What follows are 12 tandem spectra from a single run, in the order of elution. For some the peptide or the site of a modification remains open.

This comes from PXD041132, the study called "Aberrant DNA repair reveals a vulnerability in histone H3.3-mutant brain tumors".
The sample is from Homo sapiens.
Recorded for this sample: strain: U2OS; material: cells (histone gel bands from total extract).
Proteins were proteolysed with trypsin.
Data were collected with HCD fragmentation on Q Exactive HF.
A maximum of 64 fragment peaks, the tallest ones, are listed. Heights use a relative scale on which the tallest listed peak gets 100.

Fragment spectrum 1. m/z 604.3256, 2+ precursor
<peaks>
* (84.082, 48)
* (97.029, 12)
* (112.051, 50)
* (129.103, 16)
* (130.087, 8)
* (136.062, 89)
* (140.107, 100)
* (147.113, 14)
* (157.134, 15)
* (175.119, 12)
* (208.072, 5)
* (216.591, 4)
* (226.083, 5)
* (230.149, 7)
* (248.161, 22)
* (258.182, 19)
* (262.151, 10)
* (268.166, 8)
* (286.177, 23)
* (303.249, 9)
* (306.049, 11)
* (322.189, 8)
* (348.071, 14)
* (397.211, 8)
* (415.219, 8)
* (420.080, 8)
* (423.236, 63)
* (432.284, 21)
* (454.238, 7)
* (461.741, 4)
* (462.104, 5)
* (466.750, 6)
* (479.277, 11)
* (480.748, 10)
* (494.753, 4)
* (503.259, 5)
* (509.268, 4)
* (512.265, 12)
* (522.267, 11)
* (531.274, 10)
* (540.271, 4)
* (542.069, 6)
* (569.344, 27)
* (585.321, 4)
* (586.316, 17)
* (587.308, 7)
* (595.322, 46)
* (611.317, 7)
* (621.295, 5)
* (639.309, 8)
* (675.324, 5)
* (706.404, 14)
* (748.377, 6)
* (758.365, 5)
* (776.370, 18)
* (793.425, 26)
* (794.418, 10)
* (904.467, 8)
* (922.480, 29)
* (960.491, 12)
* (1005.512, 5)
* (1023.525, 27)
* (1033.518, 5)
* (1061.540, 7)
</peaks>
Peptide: K(+56.03)TESHHK(+56.03)TK
Confidence: 0.85
Runners-up: (+56.03)-KTESHHK(+56.03)TK (0.05)
These differ only in where the modification sits.
Precursor mass error: +0.8 ppm
Peak annotations (top candidate):
- y1, 147.11
- y2, 248.16
- y3, 432.28
- y4, 569.34
- y5, 706.40
- y6, 793.43
- y7, 922.48
- y7 2+, 461.74
- y8, 1023.53
- y8 2+, 512.27
- b2, 286.18
- b3, 415.22
- b5, 639.31
- b6, 776.37
- b7, 960.49
- b7 2+, 480.75
- b8, 1061.54
- b8 2+, 531.27
- y1-H2O, 129.10
- y1-NH3, 130.09
- y2-H2O, 230.15
- y7-H2O, 904.47
- y8-H2O, 1005.51
- y8-H2O 2+, 503.26
- b2-H2O, 268.17
- b3-H2O, 397.21
- b5-H2O, 621.30
- b6-H2O, 758.37
- b8-H2O 2+, 522.27
- a1, 157.13
- a2, 258.18
- a5, 611.32
- a6, 748.38
- prec-H2O 2+, 595.32
- internal HK(+56.03), 322.19
- internal HK(+56.03)T, 423.24
- imm K-NH3, 84.08

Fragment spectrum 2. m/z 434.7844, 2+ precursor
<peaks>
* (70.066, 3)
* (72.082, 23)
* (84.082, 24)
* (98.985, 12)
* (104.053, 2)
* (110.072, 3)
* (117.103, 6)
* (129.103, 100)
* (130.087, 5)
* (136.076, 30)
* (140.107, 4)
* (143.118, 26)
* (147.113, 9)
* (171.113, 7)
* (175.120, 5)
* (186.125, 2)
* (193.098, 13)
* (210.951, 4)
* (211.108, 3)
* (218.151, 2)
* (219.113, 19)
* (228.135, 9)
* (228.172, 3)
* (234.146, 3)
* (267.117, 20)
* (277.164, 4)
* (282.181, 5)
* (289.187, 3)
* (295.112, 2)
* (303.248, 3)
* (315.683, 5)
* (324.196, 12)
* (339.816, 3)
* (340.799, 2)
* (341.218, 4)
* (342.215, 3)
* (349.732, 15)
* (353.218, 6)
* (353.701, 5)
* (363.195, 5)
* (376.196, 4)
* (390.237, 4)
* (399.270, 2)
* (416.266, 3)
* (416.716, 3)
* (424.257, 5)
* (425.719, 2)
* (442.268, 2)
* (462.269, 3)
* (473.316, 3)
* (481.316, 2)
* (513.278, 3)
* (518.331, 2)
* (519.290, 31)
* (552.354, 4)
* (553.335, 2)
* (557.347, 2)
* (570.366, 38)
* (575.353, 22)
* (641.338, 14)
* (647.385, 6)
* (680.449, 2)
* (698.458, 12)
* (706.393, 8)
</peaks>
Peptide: AVKPK(+56.03)AAK
Confidence: 0.90
Precursor mass error: +0.1 ppm
Peak annotations:
- y1, 147.11
- y2, 218.15
- y3, 289.19
- y5, 570.37
- y6, 698.46
- y6 2+, 349.73
- y7 2+, 399.27
- b2, 171.11
- y1-H2O, 129.10
- y1-NH3, 130.09
- y5-NH3, 553.34
- y6-NH3 2+, 341.22
- b3-NH3, 282.18
- b7-NH3 2+, 353.22
- a2, 143.12
- internal PK(+56.03)AA, 424.26
- internal KPK(+56.03)A, 481.32
- imm P, 70.07
- imm V, 72.08
- imm K-NH3, 84.08

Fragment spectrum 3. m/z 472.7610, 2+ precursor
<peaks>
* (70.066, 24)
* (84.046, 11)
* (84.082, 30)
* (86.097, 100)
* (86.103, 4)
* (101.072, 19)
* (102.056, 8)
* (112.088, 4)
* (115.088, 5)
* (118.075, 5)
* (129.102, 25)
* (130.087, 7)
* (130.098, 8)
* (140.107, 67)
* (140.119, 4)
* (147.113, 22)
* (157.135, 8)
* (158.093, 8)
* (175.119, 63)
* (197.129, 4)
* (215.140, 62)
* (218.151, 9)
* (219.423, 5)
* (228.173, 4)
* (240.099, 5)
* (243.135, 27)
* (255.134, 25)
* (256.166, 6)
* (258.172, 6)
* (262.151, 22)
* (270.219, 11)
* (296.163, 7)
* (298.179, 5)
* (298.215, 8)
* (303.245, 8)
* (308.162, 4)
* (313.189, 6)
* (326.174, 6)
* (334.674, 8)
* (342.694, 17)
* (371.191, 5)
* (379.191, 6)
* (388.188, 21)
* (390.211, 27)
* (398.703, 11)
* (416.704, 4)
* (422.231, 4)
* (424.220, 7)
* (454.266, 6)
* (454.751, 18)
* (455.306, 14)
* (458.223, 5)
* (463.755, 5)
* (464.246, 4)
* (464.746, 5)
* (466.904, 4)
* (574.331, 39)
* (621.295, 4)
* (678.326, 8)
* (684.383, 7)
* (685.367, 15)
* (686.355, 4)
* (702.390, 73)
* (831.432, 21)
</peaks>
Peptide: LEQK(+56.03)QSR
Confidence: 0.90
Precursor mass error: -1.3 ppm
Peak annotations:
- y1, 175.12
- y2, 262.15
- y3, 390.21
- y4, 574.33
- y5, 702.39
- y6, 831.43
- b2, 243.14
- b3, 371.19
- y1-NH3, 158.09
- y5-H2O, 684.38
- y5-NH3, 685.37
- y5-H2O 2+, 342.69
- a2, 215.14
- prec-H2O 2+, 463.76
- prec-NH3 2+, 464.25
- internal QK(+56.03), 313.19
- imm E-H2O, 84.05
- imm L/I, 86.10
- imm Q, 101.07
- imm E, 102.06
- imm R-NH3, 112.09
- prec-NH3 2+ iso1, 464.75

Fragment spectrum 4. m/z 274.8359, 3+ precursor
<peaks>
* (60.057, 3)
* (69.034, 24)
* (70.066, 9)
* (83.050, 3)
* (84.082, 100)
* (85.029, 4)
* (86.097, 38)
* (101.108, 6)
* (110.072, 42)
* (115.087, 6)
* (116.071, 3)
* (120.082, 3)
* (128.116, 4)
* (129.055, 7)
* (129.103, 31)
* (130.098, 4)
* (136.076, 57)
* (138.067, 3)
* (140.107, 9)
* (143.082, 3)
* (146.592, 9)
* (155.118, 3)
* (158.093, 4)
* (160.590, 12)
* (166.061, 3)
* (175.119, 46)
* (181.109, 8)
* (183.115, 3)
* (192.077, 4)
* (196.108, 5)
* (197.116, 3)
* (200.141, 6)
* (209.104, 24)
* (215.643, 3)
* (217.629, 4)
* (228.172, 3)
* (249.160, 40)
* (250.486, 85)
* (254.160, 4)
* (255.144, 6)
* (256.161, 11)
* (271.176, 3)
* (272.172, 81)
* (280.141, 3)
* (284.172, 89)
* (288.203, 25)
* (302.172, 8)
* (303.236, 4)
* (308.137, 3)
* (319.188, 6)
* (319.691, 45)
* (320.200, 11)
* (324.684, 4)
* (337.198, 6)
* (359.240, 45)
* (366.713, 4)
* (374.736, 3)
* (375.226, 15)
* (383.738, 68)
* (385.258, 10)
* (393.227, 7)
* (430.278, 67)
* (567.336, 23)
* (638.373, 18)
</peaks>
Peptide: K(+56.03)AHAAIR
Confidence: 0.80
Runners-up: (+56.03)-KAHAAIR (0.10)
These differ only in where the modification sits.
Peak annotations (top candidate):
- y1, 175.12
- y2, 288.20
- y3, 359.24
- y4, 430.28
- y4 2+, 215.64
- y5, 567.34
- y5 2+, 284.17
- y6, 638.37
- y6 2+, 319.69
- b3, 393.23
- b3 2+, 197.12
- y1-NH3, 158.09
- y2-NH3, 271.18
- a2, 228.17
- internal AHA, 280.14
- imm L/I, 86.10
- imm H, 110.07

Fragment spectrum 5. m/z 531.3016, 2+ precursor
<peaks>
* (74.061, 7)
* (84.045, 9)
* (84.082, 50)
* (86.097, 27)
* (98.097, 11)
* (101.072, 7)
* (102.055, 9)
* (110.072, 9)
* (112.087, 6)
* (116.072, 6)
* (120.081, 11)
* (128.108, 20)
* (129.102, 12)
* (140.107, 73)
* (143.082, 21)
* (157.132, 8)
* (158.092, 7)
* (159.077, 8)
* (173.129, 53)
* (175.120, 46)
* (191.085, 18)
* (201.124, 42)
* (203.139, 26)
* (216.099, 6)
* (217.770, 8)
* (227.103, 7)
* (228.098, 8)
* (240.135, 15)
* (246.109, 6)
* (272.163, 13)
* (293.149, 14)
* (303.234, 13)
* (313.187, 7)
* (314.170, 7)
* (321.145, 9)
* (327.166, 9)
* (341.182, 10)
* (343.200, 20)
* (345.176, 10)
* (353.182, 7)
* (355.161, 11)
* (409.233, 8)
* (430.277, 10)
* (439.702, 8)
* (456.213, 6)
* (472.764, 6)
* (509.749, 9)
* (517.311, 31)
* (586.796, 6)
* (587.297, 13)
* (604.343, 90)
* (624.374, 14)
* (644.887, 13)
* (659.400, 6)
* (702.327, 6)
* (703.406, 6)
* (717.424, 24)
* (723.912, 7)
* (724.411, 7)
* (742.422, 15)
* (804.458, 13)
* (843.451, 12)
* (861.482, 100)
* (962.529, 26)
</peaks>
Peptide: VTGSLSSAK(+56.03)R
Confidence: 0.90
Precursor mass error: +0.9 ppm
Peak annotations:
- y1, 175.12
- y3, 430.28
- y4, 517.31
- y5, 604.34
- y6, 717.42
- y7, 804.46
- y8, 861.48
- y9, 962.53
- b2, 201.12
- b4, 345.18
- y1-NH3, 158.09
- y9-H2O 2+, 472.76
- b3-H2O, 240.14
- b4-H2O, 327.17
- a2, 173.13
- internal TG, 159.08
- internal TGS-H2O, 228.10
- internal TGS, 246.11
- internal SAK(+56.03), 343.20
- imm T, 74.06
- imm L/I, 86.10
- imm R-NH3, 112.09

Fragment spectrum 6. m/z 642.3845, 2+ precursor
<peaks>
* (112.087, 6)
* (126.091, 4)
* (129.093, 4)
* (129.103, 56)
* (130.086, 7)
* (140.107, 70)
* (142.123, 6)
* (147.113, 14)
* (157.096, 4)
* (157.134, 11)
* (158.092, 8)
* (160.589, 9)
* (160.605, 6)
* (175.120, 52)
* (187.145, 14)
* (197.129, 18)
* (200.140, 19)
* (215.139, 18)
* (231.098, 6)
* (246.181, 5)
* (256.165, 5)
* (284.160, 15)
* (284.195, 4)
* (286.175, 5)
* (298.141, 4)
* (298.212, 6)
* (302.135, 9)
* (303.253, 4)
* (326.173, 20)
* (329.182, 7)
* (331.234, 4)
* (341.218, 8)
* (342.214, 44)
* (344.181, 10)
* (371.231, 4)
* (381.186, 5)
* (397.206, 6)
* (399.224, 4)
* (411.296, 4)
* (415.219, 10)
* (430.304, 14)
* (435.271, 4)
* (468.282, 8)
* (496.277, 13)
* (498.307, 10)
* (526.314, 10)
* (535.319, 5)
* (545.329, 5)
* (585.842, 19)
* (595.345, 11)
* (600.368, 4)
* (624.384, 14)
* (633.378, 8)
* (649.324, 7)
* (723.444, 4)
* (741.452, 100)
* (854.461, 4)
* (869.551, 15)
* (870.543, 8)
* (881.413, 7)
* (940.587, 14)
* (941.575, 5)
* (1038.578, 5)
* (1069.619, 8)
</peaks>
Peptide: LTEAKPVDK(+56.03)VK
Confidence: 0.90
Precursor mass error: +3.7 ppm
Peak annotations:
- y1, 147.11
- y2, 246.18
- y3, 430.30
- y4, 545.33
- y6, 741.45
- y6 2+, 371.23
- y7, 869.55
- y7 2+, 435.27
- y8, 940.59
- y9, 1069.62
- y9 2+, 535.32
- y10 2+, 585.84
- b2, 215.14
- b3, 344.18
- b4, 415.22
- b8, 854.46
- b9, 1038.58
- y1-H2O, 129.10
- y1-NH3, 130.09
- y6-H2O, 723.44
- y9-H2O 2+, 526.31
- b2-H2O, 197.13
- b3-H2O, 326.17
- b4-H2O, 397.21
- a2, 187.15
- prec-H2O 2+, 633.38
- internal AK, 200.14
- internal TE, 231.10
- internal K(+56.03)V, 284.20
- internal TEA, 302.14
- internal EAK, 329.18
- internal VDK(+56.03), 399.22
- internal PVDK(+56.03), 496.28
- internal PVDK(+56.03)V, 595.35

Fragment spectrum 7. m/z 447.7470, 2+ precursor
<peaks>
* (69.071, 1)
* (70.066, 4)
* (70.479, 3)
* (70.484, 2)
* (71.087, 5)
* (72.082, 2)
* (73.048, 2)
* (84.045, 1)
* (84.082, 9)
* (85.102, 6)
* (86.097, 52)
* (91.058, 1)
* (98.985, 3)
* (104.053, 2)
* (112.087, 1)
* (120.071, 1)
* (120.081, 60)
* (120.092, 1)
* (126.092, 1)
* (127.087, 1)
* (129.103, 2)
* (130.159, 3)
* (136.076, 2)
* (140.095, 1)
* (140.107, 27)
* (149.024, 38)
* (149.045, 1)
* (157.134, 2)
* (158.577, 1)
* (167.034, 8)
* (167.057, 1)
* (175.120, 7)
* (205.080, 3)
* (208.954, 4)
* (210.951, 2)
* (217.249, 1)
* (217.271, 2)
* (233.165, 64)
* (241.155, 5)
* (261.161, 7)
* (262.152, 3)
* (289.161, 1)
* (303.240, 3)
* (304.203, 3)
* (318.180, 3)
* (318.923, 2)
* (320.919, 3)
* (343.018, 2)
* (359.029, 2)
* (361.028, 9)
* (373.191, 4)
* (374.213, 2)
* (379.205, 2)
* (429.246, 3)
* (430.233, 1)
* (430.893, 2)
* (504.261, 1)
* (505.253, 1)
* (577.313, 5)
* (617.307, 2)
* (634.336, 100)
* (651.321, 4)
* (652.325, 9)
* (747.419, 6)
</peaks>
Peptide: FIGMK(+56.03)SR
Confidence: 0.90
Precursor mass error: +0.2 ppm
Peak annotations:
- y1, 175.12
- y2, 262.15
- y4, 577.31
- y4 2+, 289.16
- y5, 634.34
- y6, 747.42
- y6 2+, 374.21
- b2, 261.16
- b3, 318.18
- y3-NH3, 429.25
- y5-NH3, 617.31
- a2, 233.17
- internal GMK(+56.03), 373.19
- imm L/I, 86.10
- imm M, 104.05
- imm R-NH3, 112.09
- imm F, 120.08

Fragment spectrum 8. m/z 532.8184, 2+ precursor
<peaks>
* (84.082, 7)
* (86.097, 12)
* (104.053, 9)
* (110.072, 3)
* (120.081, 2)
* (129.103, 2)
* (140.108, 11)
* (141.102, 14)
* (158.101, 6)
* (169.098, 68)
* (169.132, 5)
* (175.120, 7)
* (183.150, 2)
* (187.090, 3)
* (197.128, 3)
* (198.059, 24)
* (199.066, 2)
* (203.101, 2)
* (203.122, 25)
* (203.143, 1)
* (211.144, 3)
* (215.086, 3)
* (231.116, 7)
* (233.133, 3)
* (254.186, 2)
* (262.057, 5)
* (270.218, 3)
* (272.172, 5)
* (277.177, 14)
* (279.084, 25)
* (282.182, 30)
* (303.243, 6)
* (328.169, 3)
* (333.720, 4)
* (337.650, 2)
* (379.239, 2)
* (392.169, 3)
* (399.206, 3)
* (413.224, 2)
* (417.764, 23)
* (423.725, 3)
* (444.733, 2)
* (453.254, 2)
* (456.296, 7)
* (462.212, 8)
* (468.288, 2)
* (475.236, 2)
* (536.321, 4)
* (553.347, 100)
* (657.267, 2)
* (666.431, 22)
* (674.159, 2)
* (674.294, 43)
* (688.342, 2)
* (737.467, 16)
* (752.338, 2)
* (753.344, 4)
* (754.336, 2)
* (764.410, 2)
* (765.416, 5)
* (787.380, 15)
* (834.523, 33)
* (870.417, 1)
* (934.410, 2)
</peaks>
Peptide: MVPALPPK(+56.03)R
Confidence: 0.90
Precursor mass error: +1.0 ppm
Peak annotations:
- y1, 175.12
- y3, 456.30
- y4, 553.35
- y4 2+, 277.18
- y5, 666.43
- y5 2+, 333.72
- y6, 737.47
- y7, 834.52
- y7 2+, 417.76
- b2, 231.12
- b3, 328.17
- b4, 399.21
- y4-NH3, 536.32
- a2, 203.12
- internal PA-CO, 141.10
- internal PA, 169.10
- internal VP-CO, 169.13
- internal LP-CO, 183.15
- internal VP, 197.13
- internal LP, 211.14
- internal PK(+56.03)-CO, 254.19
- internal PK(+56.03), 282.18
- imm L/I, 86.10
- imm M, 104.05

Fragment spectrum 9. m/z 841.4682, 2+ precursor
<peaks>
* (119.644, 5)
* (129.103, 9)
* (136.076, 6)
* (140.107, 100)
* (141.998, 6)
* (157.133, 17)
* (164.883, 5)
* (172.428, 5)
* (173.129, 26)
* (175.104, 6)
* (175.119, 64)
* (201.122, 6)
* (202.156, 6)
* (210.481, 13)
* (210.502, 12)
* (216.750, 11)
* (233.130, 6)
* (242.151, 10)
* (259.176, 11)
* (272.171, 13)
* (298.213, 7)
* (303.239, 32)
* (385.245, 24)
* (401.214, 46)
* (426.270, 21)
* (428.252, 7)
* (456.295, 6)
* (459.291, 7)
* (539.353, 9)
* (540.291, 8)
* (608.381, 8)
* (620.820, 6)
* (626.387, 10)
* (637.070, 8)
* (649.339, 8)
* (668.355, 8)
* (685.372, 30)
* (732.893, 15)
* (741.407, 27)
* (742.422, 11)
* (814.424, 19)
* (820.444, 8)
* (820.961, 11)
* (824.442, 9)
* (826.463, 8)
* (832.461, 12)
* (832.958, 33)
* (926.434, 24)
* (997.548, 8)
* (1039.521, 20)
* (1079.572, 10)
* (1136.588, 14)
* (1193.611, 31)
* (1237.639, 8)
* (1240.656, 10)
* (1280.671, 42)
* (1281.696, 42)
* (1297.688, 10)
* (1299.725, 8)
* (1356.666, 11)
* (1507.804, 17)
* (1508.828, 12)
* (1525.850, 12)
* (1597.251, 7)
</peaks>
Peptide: SIK(+56.03)GK(+56.03)LEEQRPER
Confidence: 0.90
Precursor mass error: +3.5 ppm
Peak annotations:
- y1, 175.12
- y3, 401.21
- y5, 685.37
- y6, 814.42
- y9, 1240.66
- y10, 1297.69
- y10 2+, 649.34
- y11 2+, 741.41
- b2, 201.12
- b3, 385.25
- b5, 626.39
- b8, 997.55
- b10, 1281.70
- b12, 1507.80
- y4-NH3, 540.29
- y5-NH3, 668.36
- y7-NH3, 926.43
- y8-NH3, 1039.52
- y10-NH3, 1280.67
- y11-NH3 2+, 732.89
- b5-H2O, 608.38
- a2, 173.13
- prec-H2O 2+, 832.46
- prec-NH3 2+, 832.96
- internal K(+56.03)G, 242.15
- internal IK(+56.03), 298.21
- internal K(+56.03)GK(+56.03), 426.27
- internal IK(+56.03)GK(+56.03), 539.35

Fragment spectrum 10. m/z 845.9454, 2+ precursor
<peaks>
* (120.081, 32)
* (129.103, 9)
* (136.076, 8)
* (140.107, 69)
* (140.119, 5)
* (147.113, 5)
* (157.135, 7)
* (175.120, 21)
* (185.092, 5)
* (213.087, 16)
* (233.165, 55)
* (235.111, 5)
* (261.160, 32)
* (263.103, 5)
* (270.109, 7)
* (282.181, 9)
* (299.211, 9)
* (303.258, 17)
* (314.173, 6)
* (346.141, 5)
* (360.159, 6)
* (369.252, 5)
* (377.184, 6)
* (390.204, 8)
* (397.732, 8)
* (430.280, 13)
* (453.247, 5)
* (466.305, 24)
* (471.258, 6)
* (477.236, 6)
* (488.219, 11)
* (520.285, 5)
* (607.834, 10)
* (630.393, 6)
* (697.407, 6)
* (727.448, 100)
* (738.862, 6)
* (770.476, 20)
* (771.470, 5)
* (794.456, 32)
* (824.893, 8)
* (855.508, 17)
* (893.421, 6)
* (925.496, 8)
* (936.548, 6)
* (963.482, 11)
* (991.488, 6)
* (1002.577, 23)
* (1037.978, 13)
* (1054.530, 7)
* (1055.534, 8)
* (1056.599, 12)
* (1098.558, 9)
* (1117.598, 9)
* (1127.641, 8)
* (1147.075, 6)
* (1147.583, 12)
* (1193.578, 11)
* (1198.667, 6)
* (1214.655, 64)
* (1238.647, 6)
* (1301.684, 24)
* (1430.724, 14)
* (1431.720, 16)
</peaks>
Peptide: FLESPDFQPSIAK(+56.03)R
Confidence: 0.90
Precursor mass error: +2.1 ppm
Peak annotations:
- y1, 175.12
- y3, 430.28
- y5, 630.39
- y6, 727.45
- y7, 855.51
- y8, 1002.58
- y9, 1117.60
- y10, 1214.66
- y10 2+, 607.83
- y11, 1301.68
- y12, 1430.72
- b2, 261.16
- b3, 390.20
- b4, 477.24
- a2, 233.17
- internal SP, 185.09
- internal PD, 213.09
- internal DF, 263.10
- internal PDF, 360.16
- internal IAK(+56.03), 369.25
- internal PDFQ, 488.22
- imm F, 120.08
- y12 iso1, 1431.72

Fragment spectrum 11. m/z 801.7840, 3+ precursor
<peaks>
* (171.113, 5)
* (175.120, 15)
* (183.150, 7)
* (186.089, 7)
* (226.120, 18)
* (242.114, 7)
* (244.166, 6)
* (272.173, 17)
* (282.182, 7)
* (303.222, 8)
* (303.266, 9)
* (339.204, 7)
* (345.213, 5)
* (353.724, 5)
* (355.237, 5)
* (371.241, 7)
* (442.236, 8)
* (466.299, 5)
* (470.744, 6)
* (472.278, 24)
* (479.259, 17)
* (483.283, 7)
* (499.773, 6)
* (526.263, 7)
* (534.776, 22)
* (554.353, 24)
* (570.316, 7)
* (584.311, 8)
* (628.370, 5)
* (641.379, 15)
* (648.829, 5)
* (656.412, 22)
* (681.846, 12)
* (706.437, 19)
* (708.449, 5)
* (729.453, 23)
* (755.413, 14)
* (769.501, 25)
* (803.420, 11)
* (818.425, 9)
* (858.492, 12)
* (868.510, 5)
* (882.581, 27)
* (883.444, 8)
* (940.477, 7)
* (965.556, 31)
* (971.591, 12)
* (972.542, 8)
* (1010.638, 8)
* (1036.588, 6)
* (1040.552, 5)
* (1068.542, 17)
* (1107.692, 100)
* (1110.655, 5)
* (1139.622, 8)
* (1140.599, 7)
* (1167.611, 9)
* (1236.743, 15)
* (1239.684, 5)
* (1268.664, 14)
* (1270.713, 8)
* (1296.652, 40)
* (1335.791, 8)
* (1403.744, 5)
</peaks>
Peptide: MK(+56.03)RPWQGQVEPQLLK(+56.03)TVPR
Confidence: 0.90
Precursor mass error: +1.9 ppm
Peak annotations:
- y1, 175.12
- y2, 272.17
- y3, 371.24
- y5, 656.41
- y6, 769.50
- y7, 882.58
- y8, 1010.64
- y9, 1107.69
- y9 2+, 554.35
- y10, 1236.74
- y11, 1335.79
- b3, 472.28
- b5, 755.41
- b6 2+, 442.24
- b7, 940.48
- b7 2+, 470.74
- b8, 1068.54
- b8 2+, 534.78
- b9, 1167.61
- b9 2+, 584.31
- b10, 1296.65
- b10 2+, 648.83
- b8-NH3 2+, 526.26
- a8, 1040.55
- a9, 1139.62
- a10, 1268.66
- internal QG, 186.09
- internal PQ, 226.12
- internal PQL, 339.20
- internal QLL, 355.24

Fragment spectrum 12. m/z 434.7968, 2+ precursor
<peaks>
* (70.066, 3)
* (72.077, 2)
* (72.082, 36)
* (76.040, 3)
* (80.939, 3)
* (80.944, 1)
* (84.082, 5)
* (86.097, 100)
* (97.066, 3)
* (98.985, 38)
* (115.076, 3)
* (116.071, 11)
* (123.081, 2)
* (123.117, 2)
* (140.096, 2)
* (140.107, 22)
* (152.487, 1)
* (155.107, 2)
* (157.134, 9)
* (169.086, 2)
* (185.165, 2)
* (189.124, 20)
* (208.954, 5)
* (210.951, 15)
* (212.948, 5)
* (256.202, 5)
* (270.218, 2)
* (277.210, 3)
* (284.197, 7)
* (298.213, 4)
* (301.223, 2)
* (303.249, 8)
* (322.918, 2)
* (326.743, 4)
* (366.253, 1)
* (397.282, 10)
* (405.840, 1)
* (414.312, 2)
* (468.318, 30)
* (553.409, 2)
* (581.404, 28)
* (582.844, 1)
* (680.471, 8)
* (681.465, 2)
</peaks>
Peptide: K(+56.03)VK(+56.03)LVLG
Confidence: 0.85
Runners-up: (+56.03)-KVK(+56.03)LVLG (0.05)
These differ only in where the modification sits.
Precursor mass error: -0.3 ppm
Peak annotations (top candidate):
- y1, 76.04
- y2, 189.12
- b2, 284.20
- b3, 468.32
- b4, 581.40
- b5, 680.47
- b6 2+, 397.28
- a1, 157.13
- a2, 256.20
- a4, 553.41
- internal K(+56.03)L-CO, 270.22
- internal K(+56.03)L, 298.21
- imm V, 72.08
- imm L/I, 86.10